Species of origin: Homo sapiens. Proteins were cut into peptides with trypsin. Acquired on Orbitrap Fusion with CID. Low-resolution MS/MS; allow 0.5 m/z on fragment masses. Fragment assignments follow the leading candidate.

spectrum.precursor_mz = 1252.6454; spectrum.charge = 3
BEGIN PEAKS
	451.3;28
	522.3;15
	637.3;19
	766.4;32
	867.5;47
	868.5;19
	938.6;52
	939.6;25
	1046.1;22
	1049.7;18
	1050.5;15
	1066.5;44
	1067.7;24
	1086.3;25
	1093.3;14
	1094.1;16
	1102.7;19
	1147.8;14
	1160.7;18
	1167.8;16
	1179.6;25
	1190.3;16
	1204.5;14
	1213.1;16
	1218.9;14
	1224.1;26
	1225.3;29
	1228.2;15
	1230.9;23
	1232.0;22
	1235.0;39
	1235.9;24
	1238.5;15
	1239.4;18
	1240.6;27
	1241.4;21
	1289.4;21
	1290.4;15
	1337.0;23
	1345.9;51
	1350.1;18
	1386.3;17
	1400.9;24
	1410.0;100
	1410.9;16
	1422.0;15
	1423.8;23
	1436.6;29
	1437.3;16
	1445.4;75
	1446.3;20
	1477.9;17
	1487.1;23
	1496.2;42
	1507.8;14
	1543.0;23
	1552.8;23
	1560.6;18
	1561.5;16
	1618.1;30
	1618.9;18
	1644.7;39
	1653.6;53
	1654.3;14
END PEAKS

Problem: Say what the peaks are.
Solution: 451.3 y1 +K(+304.21), 522.3 y2 +A, 637.3 y3 +D, 766.4 y4 +E, 867.5 y5 +T, 938.6 y6 +A, 1066.5 y7 +Q, 1179.6 y8 +L, 1423.8 y10 +DE, 1552.8 y11 +E, 1046.1 b15++, 1102.7 b16++ +L, 1289.4 b19++ +EDE, 1345.9 b20++ +L, 1410.0 b21++ +Q, 1445.4 b22++ +A, 1496.2 b23++ +T, 1560.6 b24++ +E, 1618.1 b25++ +D, 1653.6 b26++ +A, 1400.9 b21-H2O++, 868.5 y5 isotope, 939.6 y6 isotope, 1067.7 y7 isotope

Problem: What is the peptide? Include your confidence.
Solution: ALEQQVEEMK(+304.21)TQLEELEDELQATEDAK(+304.21) (99%)

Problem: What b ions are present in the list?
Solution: b15, b16, b19, b20, b21, b22, b23, b24, b25 and b26.